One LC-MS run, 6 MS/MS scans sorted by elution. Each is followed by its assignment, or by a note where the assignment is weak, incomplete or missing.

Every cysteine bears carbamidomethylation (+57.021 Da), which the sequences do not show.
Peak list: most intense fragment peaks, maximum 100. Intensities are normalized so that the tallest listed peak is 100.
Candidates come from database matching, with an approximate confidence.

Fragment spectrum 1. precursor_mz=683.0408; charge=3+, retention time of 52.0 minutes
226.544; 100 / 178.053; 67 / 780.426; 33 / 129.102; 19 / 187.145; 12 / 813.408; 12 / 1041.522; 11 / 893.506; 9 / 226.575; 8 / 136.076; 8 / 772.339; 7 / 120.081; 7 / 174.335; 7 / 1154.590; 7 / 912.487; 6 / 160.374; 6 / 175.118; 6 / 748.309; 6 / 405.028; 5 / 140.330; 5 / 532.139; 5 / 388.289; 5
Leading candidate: GVINKGDEVEIIGYGDKLK
Confidence in the match: probable, 90%
Explained peaks:
* 129.102 = a2
* 136.076 = immonium Y
* 388.289 = y3
* 780.426 = y7
* 813.408 = b8
* 893.506 = y8
* 912.487 = b9
* 1041.522 = b10
* 1154.590 = b11

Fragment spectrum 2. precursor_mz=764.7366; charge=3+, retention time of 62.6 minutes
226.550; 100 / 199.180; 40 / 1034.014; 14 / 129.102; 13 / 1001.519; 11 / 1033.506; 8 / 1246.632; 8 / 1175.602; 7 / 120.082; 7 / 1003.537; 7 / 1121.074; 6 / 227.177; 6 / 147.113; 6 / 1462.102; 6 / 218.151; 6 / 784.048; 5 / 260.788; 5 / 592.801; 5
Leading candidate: LIDTGIGM(+15.99)TKADMVNNLGTIAK
Confidence in the match: unlikely, 30%
Lower-ranked matches: IIDTGIGM(+15.99)TKADMVNNLGTIAK, unlikely, 30%
Explained peaks (first sequence):
* 129.102 = y1-18
* 147.113 = y1
* 199.180 = a2
* 218.151 = y2
* 227.177 = b2
* 1001.519 = y20-64(2+)
* 1033.506 = y20(2+)
* 1034.014 = y20(2+) M+1
* 1175.602 = y11
* 1246.632 = y12

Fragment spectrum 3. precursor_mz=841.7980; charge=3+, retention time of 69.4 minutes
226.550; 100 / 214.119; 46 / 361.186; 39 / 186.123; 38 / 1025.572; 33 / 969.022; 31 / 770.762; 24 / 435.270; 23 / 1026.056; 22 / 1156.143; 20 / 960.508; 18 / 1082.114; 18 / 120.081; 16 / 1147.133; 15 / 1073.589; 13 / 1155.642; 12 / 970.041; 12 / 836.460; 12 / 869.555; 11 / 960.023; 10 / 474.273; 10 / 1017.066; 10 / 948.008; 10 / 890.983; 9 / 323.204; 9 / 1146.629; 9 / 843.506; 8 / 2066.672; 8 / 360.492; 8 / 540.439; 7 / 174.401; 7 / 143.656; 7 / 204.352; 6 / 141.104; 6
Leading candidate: NVFIIGATNRPDQIDSALLRPGR
Confidence in the match: probable, 90%
Explained peaks:
* 120.081 = immonium F
* 186.123 = a2
* 214.119 = b2
* 361.186 = b3
* 435.270 = y8(2+)
* 474.273 = b4
* 770.762 = y21(3+)
* 960.023 = y18-18(2+)
* 960.508 = y18-17(2+)
* 969.022 = y18(2+)
* 1025.572 = y19(2+)
* 1073.589 = y20-17(2+)
* 1082.114 = y20(2+)
* 1146.629 = b21(2+)
* 1147.133 = y21-17(2+)
* 1155.642 = y21(2+)
* 1156.143 = y21(2+) M+1

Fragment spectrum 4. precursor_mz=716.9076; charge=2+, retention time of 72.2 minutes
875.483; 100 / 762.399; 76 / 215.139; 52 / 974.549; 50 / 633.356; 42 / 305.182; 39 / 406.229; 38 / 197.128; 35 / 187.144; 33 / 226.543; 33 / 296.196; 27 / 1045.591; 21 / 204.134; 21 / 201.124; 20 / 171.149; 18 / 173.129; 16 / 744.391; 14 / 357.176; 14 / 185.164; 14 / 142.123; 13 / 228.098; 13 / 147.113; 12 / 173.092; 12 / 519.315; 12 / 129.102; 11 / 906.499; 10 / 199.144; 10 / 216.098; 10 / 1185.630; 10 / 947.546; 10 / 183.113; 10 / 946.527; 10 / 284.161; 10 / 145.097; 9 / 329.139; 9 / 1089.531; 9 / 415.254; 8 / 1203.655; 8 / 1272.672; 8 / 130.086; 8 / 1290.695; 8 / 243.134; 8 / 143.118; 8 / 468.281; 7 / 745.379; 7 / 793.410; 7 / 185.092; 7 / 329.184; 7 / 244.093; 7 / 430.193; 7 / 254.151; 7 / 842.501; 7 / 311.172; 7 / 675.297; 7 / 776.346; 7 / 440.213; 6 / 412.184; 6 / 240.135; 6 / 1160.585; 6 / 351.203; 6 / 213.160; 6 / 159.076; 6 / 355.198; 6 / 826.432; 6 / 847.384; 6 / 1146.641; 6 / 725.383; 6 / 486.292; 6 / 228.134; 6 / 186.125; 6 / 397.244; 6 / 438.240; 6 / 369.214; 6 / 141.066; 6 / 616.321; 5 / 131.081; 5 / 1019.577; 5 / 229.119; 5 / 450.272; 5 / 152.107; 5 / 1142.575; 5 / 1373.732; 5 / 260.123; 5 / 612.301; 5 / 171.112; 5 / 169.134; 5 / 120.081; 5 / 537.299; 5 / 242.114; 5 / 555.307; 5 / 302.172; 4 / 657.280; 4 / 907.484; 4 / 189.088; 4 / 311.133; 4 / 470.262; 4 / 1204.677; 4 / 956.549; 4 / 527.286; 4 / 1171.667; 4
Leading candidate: VVSQLLTLM(+15.99)DGLK
Confidence in the match: probable, 90%
Explained peaks:
* 129.102 = y1-18
* 130.086 = y1-17
* 147.113 = y1
* 171.149 = a2
* 199.144 = b2
* 793.410 = y7
* 842.501 = y8-64
* 906.499 = y8
* 1019.577 = y9

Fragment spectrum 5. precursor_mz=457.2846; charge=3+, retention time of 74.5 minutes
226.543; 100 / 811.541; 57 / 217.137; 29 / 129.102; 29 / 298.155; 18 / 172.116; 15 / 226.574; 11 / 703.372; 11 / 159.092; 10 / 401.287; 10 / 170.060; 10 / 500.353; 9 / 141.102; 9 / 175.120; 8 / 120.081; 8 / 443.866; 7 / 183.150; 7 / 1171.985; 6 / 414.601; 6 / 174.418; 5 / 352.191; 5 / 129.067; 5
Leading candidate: MIWKPTLVLLR
Confidence in the match: probable, 90%
Explained peaks:
* 159.092 = immonium W
* 175.120 = y1
* 217.137 = a2
* 401.287 = y3
* 500.353 = y4
* 811.541 = y7

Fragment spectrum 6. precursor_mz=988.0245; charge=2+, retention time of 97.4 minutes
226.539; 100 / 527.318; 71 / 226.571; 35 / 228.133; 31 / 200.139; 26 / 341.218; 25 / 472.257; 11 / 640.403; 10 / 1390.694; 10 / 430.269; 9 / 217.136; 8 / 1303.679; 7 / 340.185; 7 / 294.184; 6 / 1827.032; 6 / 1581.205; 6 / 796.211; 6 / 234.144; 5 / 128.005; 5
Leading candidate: NIIMLTCDAFGVLPPVSK
Confidence in the match: probable, 90%
Explained peaks:
* 200.139 = a2
* 228.133 = b2
* 234.144 = y2
* 341.218 = b3
* 430.269 = y4
* 472.257 = b4
* 527.318 = y5
* 640.403 = y6
* 1390.694 = y13

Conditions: Sample source (organism): Fomitopsis pinicola. The proteins were cleaved with trypsin. What were the spectra measured on? Orbitrap Exploris 480.